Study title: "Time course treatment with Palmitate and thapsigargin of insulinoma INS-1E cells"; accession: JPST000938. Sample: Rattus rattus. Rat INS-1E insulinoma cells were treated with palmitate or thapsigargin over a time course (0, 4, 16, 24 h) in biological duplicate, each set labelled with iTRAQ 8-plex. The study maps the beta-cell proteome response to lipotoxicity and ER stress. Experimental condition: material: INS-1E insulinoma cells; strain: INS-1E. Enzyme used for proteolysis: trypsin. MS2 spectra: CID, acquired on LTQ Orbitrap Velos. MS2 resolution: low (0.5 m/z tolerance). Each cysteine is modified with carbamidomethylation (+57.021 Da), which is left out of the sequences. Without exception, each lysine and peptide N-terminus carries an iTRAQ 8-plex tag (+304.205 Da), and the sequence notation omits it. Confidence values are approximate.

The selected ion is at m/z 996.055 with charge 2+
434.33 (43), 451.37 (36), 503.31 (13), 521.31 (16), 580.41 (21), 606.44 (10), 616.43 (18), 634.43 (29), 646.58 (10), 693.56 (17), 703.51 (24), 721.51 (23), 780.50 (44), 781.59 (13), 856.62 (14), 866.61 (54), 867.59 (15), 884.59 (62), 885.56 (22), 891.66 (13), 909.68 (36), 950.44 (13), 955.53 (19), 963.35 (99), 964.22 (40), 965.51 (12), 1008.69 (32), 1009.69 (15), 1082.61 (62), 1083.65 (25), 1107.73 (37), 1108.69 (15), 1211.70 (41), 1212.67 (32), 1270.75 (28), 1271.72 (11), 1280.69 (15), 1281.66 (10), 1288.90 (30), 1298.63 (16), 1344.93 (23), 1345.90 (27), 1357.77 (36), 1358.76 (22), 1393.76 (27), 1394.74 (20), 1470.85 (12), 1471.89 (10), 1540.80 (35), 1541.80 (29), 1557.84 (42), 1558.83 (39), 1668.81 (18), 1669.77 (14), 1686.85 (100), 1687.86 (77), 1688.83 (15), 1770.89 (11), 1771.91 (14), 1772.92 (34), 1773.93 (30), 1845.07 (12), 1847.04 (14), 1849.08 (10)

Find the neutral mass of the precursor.
The neutral mass is 1990.095 Da, from (m/z − 1.00728) × 2.

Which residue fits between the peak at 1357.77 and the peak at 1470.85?
Between the peaks lies a gap of 113.08, matching leucine or isoleucine (L/I), for which the residue mass is 113.08.

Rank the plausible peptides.
ESLSYVVESIEK
Confidence: 99%

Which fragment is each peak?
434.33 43 b1
451.37 36 y1
503.31 13 b2-H2O
521.31 16 b2
580.41 21 y2
606.44 10 a3
616.43 18 b3-H2O
634.43 29 b3
646.58 10 unknown
693.56 17 y3
703.51 24 b4-H2O
721.51 23 b4
780.50 44 y4
781.59 13 y4 M+1
856.62 14 a5
866.61 54 unknown
867.59 15 unknown
884.59 62 b5
885.56 22 b5 M+1
891.66 13 unknown
909.68 36 y5
950.44 13 unknown
955.53 19 unknown
963.35 99 unknown
964.22 40 unknown
965.51 12 b6-H2O
1008.69 32 y6
1009.69 15 y6 M+1
1082.61 62 b7
1083.65 25 b7 M+1
1107.73 37 y7
1108.69 15 y7 M+1
1211.70 41 b8
1212.67 32 b8 M+1
1270.75 28 y8
1271.72 11 y8 M+1
1280.69 15 b9-H2O
1281.66 10 b9-H2O M+1
1288.90 30 unknown
1298.63 16 b9
1344.93 23 unknown
1345.90 27 unknown
1357.77 36 y9
1358.76 22 y9 M+1
1393.76 27 b10-H2O
1394.74 20 b10-H2O M+1
1470.85 12 y10
1471.89 10 y10 M+1
1540.80 35 b11
1541.80 29 b11 M+1
1557.84 42 y11
1558.83 39 y11 M+1
1668.81 18 unknown
1669.77 14 unknown
1686.85 100 unknown
1687.86 77 unknown
1688.83 15 unknown
1770.89 11 unknown
1771.91 14 unknown
1772.92 34 unknown
1773.93 30 unknown
1845.07 12 unknown
1847.04 14 unknown
1849.08 10 unknown

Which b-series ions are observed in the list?
b1, b2, b3, b4, b5, b7, b8, b9 and b11.

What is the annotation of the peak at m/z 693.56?
You are looking at y3 at m/z 693.56, which corresponds to the last 3 residues (IEK), charge 1+.